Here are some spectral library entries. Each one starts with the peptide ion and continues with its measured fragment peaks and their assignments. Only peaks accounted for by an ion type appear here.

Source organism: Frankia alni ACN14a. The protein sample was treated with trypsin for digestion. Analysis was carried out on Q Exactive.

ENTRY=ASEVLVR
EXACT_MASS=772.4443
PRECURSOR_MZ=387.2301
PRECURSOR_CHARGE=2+
       mass  height [%]  annotation
     60.045           7      imm. S
     72.082          21      imm. V
     84.045           9  imm. E-H2O
     86.097         100    imm. L/I
    102.055          34      imm. E
    131.082          40          a2
    141.066          17      b2-H2O
    158.092           4      y1-NH3
    159.077          30          b2
    175.119          51          y1
    185.165          33   int VL-CO
    189.087          11   int SE-CO
    199.072          11  int SE-H2O
    201.123           6   int EV-CO
    213.160          13      int VL
    217.082          17      int SE
    229.118           6      int EV
    257.161           7      y2-NH3
    270.108          17      b3-H2O
    274.188          21          y2
    288.118           6          b3
    370.244           5      y3-NH3
    486.340          58          y4
    597.373           7      y5-H2O
    615.383          32          y5
    702.417           6          y6
ID confidence: 99%

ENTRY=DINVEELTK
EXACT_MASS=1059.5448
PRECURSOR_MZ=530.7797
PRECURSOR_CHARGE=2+
       mass  height [%]  annotation
     84.045           4  imm. E-H2O
     84.081           9  imm. K-NH3
     86.097          65    imm. L/I
     87.056           4      imm. N
     88.040           9          a1
    102.055           4      imm. E
    129.102          10      y1-H2O
    130.087           3      y1-NH3
    147.113           6          y1
    186.124           8   int NV-CO
    201.124         100          a2
    214.119           6      int NV
    215.140           3      int LT
    228.134           6      int IN
    229.118          13          b2
    248.161           8          y2
    259.092           3      int EE
    343.162          10          b3
    361.245           6          y3
    472.206           6    int NVEE
    490.288           6          y4
    601.319           3      y5-H2O
    619.331          14          y5
    718.397           7          y6
    815.417           6      y7-NH3
    832.443          20          y7
ID confidence: 99%

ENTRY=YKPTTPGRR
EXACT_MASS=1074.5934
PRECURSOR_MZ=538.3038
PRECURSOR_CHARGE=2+
       mass  height [%]  annotation
     84.081           3  imm. K-NH3
    112.087           4  imm. R-NH3
    136.076           8      imm. Y
    157.109           1      y1-H2O
    175.119          20          y1
    199.108           1      int PT
    275.138           5      b2-NH3
    282.145           3 int PTT-H2O
    292.166          11          b2
    293.674           1        y5++
    300.155           1     int PTT
    383.719           8    y7-H2O++
    384.213           6    y7-NH3++
    392.725         100        y7++
    448.258           3    y8-NH3++
    456.772          11        y8++
    468.265           1      y4-NH3
    485.294           8          y4
    529.300           7 parent-H2O++
    529.794           4 parent-NH3++
    586.344           2          y5
    610.330          11  int PTTPGR
    687.388           3          y6
    766.431           3      y7-H2O
    767.419          13      y7-NH3
    784.443          33          y7
    901.489           3          b8
ID confidence: 99%

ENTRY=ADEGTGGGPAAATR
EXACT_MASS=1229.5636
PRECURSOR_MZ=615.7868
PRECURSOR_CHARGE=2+
       mass  height [%]  annotation
    112.087          10  imm. R-NH3
    159.076          12          a2
    175.119          49          y1
    187.071          50          b2
    240.133          12     int PAA
    347.204          17          y3
    418.239          13          y4
    449.227          12   y11-H2O++
    586.331          34          y6
    643.352          36          y7
    700.369          35          y8
    757.396         100          y9
    915.457          38         y11
   1026.500          12     y12-H2O
ID confidence: 99%

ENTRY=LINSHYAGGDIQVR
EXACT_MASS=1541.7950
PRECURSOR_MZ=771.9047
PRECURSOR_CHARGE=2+
       mass  height [%]  annotation
    110.072          45      imm. H
    175.119          79          y1
    186.088          28     int AGG
    199.181          38          a2
    227.175          18          b2
    274.187          34          y2
    339.141           8     int NSH
    515.330          46          y4
    537.318          31          a5
    547.297          15      b5-H2O
    558.285          32       y10++
    565.307          22          b5
    601.800           8       y11++
    658.818          25       y12++
    744.400          49          y7
    763.385          18 parent-NH3++
    815.436          96          y8
    978.500         100          y9
   1028.473           8         b10
   1115.552          21         y10
   1202.581          18         y11
   1316.630          20         y12
ID confidence: 99%

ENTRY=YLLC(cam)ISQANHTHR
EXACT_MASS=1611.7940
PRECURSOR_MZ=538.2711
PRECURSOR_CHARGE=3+
       mass  height [%]  annotation
    133.043           7 imm. C(cam)
    136.076         100      imm. Y
    175.119          32          y1
    201.124           7      int IS
    216.098           5      int SQ
    246.127          30 int LC(cam)-CO
    249.160          85          a2
    274.122          36 int LC(cam)
    277.155          35          b2
    312.178          10          y2
    387.205           7 int LLC(cam)
    413.226          12          y3
    423.704           4    y7-NH3++
    467.221           5    y8-NH3++
    475.731          20        y8++
    523.765           4    y9-NH3++
    532.274          17        y9++
    550.283          10          y4
    603.282           8   y10-H2O++
    603.777          10   y10-NH3++
    612.288          31       y10++
    659.827           5   y11-H2O++
    660.324           7   y11-NH3++
    664.330          15          y5
    668.831          26       y11++
    725.376           6       y12++
    735.365          19          y6
    863.424          12          y7
    933.435           6      y8-NH3
    950.456          38          y8
ID confidence: 99%